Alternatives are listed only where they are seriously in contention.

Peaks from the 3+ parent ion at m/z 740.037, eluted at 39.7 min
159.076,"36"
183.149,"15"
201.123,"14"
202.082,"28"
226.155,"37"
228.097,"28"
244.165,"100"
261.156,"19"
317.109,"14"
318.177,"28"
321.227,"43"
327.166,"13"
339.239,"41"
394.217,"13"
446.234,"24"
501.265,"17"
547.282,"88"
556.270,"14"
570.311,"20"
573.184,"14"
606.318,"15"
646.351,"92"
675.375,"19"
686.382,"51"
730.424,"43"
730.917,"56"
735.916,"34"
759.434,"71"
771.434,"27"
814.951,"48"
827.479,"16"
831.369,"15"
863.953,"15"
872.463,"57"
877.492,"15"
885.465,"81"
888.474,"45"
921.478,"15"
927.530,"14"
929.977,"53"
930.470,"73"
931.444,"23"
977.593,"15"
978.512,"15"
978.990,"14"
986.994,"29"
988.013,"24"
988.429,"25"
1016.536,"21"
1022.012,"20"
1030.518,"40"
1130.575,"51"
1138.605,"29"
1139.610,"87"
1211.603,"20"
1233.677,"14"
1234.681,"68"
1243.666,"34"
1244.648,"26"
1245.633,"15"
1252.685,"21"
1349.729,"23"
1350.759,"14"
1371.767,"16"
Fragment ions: 261.156: y2 | 318.177: y3 | 446.234: y4 | 547.282: y5 | 646.351: y6 | 759.434: y7 | 888.474: y8 | 1016.536: y9 | 1130.575: y10 | 1243.666: y11 | 1371.767: y12 | 686.382: y12^2+ | 735.916: y13^2+ | 771.434: y14^2+ | 814.951: y15^2+ | 872.463: y16^2+ | 929.977: y17^2+ | 986.994: y18^2+ | 1030.518: y19^2+ | 159.076: b2 | 863.953: y16-NH3^2+ | 228.097: b3-H2O | 201.123: int. VT | 202.082: int. SN | 317.109: int. SND
Proposed peptide: ASSNDDSAVKINQEIVTQGNK
Reliability: confident
PTMs: none
Monoisotopic mass: 2217.0873 Da
Matched intensity: 46%
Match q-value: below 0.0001
From protein: Bifunctional glutamate/proline--tRNA ligase (A0A7M7QFY7)
Residues: 893-913
Observed mass: 2217.089 Da
Residues the ladder does not order: A1-S2, N20-K21
Likely co-fragmented peptide: KPLPDNVIVQEPK (2+), giving 226.155: b2 | 244.165: y2 | 339.239: b3 | 501.265: y4 | 1138.605: y10 | 1233.677: b11

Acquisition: The sample under study is from Nasonia vitripennis. Proteins were proteolysed with trypsin. Data were collected on Q Exactive HF.